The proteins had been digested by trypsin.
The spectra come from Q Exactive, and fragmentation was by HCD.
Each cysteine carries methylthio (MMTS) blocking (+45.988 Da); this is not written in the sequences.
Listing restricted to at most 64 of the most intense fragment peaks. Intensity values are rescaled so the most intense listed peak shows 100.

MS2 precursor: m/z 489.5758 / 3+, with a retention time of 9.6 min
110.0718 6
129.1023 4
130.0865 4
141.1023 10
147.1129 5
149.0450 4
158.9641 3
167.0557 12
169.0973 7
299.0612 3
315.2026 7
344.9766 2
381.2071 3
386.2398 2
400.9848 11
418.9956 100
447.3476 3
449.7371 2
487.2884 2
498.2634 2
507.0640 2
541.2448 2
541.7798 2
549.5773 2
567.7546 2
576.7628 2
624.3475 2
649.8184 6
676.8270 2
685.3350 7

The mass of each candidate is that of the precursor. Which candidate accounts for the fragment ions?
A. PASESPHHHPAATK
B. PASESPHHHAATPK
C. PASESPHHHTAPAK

Answer: C
How many b and y ions match? 10 for A, 10 for B and 14 for C.

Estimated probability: 0.99
Peak annotations:
Imm-H 110.07
y1-H2O 129.10
y1-NH3 130.09
a2 141.10
y1 147.11
b2 169.10
y3 315.20
y7++ 381.21
y4 386.24
y8++ 449.74
y5 487.29
y9++ 498.26
b10++ 541.24
y10++ 541.78
b11-H2O++ 567.75
b11++ 576.76
y6 624.35
y12++ 649.82
y13-NH3++ 676.83
y13++ 685.34